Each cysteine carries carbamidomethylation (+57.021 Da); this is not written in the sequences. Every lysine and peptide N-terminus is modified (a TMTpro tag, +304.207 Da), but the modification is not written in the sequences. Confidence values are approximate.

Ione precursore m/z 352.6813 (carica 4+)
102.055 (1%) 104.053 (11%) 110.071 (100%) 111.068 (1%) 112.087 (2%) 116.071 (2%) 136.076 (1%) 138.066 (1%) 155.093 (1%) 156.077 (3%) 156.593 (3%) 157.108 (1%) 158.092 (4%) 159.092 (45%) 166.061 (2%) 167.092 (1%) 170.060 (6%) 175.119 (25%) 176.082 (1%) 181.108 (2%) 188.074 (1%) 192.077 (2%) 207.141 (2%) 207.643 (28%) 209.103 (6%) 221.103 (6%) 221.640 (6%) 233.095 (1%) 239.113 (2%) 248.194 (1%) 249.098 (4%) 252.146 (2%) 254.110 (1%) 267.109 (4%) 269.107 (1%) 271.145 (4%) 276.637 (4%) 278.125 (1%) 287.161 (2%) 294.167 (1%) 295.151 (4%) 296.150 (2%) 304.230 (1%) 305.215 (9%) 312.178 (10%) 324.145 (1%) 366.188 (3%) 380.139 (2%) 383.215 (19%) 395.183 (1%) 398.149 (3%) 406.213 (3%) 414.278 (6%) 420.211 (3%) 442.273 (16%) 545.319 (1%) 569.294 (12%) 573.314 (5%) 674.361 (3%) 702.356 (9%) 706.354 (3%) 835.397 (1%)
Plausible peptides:
- HMEHWAHR | 0.99
Mods: only the fixed ones | Error: +0.7 ppm | Explained intensity: 81% | Bond coverage: 7 of 7 | From protein: TIMELESS-interacting protein (Tipin, Q91WA1) | Position in protein: 103-110 | Observed mass: 1406.696 Da
Assignments:
* 102.055 = immonium E
* 104.053 = immonium M
* 110.071 = immonium H
* 112.087 = immonium R-NH3
* 156.593 = y2²⁺
* 157.108 = y1-H2O
* 158.092 = y1-NH3
* 159.092 = immonium W
* 175.119 = y1
* 181.108 = int AH-CO
* 209.103 = int AH
* 221.640 = b1²⁺
* 239.113 = int EH-CO
* 249.098 = int EH-H2O
* 267.109 = int EH
* 276.637 = y4-NH3²⁺
* 287.161 = b2²⁺
* 294.167 = y2-H2O
* 295.151 = y2-NH3
* 296.150 = int HW-CO
* 305.215 = cleaved tag
* 312.178 = y2
* 324.145 = int HW
* 380.139 = int MEH-H2O
* 383.215 = y3
* 395.183 = int HWA
* 398.149 = int MEH
* 414.278 = a1
* 420.211 = b4²⁺
* 442.273 = b1
* 545.319 = a2
* 569.294 = y4
* 573.314 = b2
* 674.361 = a3
* 702.356 = b3
* 706.354 = y5
* 835.397 = y6

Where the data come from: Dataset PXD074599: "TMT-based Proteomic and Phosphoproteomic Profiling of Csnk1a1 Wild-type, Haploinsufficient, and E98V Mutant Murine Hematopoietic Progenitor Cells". Taxon: Mus musculus. The sample: material: hematopoietic progenitor cells; extract: total proteome; mixed genotypes: Csnk1a1 wild type, heterozygous floxed, haploinsufficient, E98V mutant; fraction: 28. The digesting enzyme was trypsin. These are HCD spectra acquired on Orbitrap Exploris 480.